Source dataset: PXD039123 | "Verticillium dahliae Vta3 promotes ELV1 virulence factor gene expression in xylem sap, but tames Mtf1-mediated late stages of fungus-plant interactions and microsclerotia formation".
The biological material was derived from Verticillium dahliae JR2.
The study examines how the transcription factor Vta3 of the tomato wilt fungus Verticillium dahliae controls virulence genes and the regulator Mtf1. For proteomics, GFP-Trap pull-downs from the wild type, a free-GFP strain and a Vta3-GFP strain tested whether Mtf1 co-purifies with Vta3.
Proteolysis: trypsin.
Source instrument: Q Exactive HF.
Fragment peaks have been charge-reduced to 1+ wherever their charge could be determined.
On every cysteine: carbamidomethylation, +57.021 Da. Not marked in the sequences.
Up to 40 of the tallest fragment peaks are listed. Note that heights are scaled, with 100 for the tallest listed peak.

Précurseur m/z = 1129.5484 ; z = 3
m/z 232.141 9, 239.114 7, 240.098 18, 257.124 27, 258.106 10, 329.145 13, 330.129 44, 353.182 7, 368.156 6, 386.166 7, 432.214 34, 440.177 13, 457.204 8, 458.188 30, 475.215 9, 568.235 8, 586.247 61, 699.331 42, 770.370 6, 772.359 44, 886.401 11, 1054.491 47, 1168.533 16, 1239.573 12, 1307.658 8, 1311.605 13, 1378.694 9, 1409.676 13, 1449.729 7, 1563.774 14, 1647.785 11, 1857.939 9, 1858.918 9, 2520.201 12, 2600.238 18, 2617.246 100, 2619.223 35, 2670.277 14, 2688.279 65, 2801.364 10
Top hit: (+42.01)-SAEQQIAPGTTASSASPITHVAANPANPQDAEGR, probability 0.90
Mods: acetylation on the N-terminus | Chemical formula: C140H224N44O54 | Calculated mass: 3385.6135 Da | Error: +2.9 ppm | Bonds covered: 14 of 33 | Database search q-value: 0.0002 | Measured neutral mass: 3385.623 Da | Stretches of unproven order: S1-E3, G9-I18, T19-H20, V21-A22, P25-A26, P28-E32, G33-R34
Peaks accounted for:
m/z 232.141 9 (y2), 239.114 7 (int(TH)), 240.098 18 (n/a), 257.124 27 (int(QQ)), 258.106 10 (n/a), 329.145 13 (int(AEQ)), 330.129 44 (b3), 353.182 7 (n/a), 368.156 6 (int(EQQ-H2O)), 386.166 7 (int(EQQ)), 432.214 34 (n/a), 440.177 13 (b4-H2O), 457.204 8 (int(AEQQ)), 458.188 30 (b4), 475.215 9 (n/a), 568.235 8 (b5-H2O), 586.247 61 (b5), 699.331 42 (b6), 770.370 6 (b7), 772.359 44 (y7), 886.401 11 (y8), 1054.491 47 (y10), 1168.533 16 (y11), 1239.573 12 (y12), 1307.658 8 (n/a), 1311.605 13 (n/a), 1378.694 9 (n/a), 1409.676 13 (y14), 1449.729 7 (n/a), 1563.774 14 (n/a), 1647.785 11 (y16), 1857.939 9 (n/a), 1858.918 9 (n/a), 2520.201 12 (y26), 2600.238 18 (y27-NH3), 2617.246 100 (y27), 2619.223 35 (n/a), 2670.277 14 (y28-H2O), 2688.279 65 (y28), 2801.364 10 (y29)